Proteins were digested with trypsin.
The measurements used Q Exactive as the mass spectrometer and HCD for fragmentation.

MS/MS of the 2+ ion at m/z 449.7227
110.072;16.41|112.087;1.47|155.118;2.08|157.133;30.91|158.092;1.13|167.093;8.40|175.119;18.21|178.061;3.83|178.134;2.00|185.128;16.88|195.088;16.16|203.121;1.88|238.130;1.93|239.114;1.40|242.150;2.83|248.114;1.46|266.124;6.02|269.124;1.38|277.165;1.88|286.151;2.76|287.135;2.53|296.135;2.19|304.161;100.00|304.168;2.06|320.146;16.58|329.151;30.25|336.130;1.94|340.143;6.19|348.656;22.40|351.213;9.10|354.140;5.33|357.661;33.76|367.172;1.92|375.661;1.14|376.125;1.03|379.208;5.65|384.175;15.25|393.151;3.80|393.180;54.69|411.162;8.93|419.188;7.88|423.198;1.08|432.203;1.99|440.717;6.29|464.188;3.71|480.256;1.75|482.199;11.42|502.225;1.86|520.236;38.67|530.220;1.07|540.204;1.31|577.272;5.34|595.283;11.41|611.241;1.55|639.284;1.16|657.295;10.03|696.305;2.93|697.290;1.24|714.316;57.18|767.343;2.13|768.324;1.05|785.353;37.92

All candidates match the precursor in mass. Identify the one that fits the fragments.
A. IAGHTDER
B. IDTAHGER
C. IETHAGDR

A fits best.

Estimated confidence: near certain
Ion assignments:
- imm H, 110.072
- imm R-NH3, 112.087
- a2, 157.133
- y1-NH3, 158.092
- int GH-CO, 167.093
- y1, 175.119
- b2, 185.128
- int GH, 195.088
- int HT, 239.114
- b3, 242.150
- int AGH, 266.124
- y2-H2O, 286.151
- y2-NH3, 287.135
- int GHT, 296.135
- y2, 304.161
- y5-H2O^2, 320.146
- y5^2, 329.151
- int HTD-H2O, 336.130
- y6-H2O^2, 348.656
- a4, 351.213
- int HTD, 354.140
- y6^2, 357.661
- int AGHT, 367.172
- b4, 379.208
- y7-H2O^2, 384.175
- y7^2, 393.180
- int GHTD, 411.162
- y3, 419.188
- precursor-H2O^2, 440.717
- b5, 480.256
- y4-H2O, 502.225
- y4, 520.236
- b6-H2O, 577.272
- b6, 595.283
- y5-H2O, 639.284
- y5, 657.295
- y6-H2O, 696.305
- y6-NH3, 697.290
- y6, 714.316
- y7-H2O, 767.343
- y7-NH3, 768.324
- y7, 785.353